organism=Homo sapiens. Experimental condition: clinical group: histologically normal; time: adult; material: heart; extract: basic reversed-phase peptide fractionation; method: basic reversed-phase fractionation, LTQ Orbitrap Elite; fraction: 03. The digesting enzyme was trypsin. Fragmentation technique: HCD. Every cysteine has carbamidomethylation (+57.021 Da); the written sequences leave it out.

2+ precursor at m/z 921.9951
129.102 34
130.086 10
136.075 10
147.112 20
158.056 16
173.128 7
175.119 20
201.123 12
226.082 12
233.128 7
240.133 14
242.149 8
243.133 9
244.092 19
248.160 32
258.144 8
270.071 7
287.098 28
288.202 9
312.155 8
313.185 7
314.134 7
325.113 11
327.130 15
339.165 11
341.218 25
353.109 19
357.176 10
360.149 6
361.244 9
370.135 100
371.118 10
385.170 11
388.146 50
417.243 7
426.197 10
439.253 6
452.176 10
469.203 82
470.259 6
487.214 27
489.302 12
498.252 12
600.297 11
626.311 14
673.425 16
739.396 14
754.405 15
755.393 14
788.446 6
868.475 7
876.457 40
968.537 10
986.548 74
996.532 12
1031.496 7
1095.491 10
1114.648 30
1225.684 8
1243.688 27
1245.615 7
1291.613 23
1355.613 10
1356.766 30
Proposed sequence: (carb)-NETVIEKPTDALQITK (99%)
PTMs: carbamylation on the N-terminus | Monoisotopic mass: 1841.9735 Da | Error: +1.2 ppm | Matched intensity: 67% | Backbone bonds with an ion: 13 of 15 | Protein match: Titin (TTN, Q8WZ42) | Location: 16362-16377 | Precursor neutral mass: 1841.976 Da | Residues whose order the peaks leave open: P8-T9, A11-L12
Matched peaks: 129.10 -> y1-H2O, 130.09 -> y1-NH3, 147.11 -> y1, 158.06 -> b1, 173.13 -> TV-CO internal, 201.12 -> TV internal, 240.13 -> EK-H2O internal, 242.15 -> LQ internal, 243.13 -> IE internal, 248.16 -> y2, 258.14 -> EK internal, 270.07 -> b2-NH3, 287.10 -> b2, 313.19 -> ALQ internal, 314.13 -> PTD internal, 360.15 -> a3, 361.24 -> y3, 370.14 -> b3-H2O, 371.12 -> b3-NH3, 385.17 -> PTDA internal, 388.15 -> b3, 469.20 -> b4-H2O, 487.21 -> b4, 489.30 -> y4, 498.25 -> PTDAL internal, 600.30 -> b5, 626.31 -> PTDALQ internal, 673.43 -> y6, 788.45 -> y7, 968.54 -> y9-H2O, 986.55 -> y9, 1114.65 -> y10, 1225.68 -> y11-H2O, 1243.69 -> y11, 1356.77 -> y12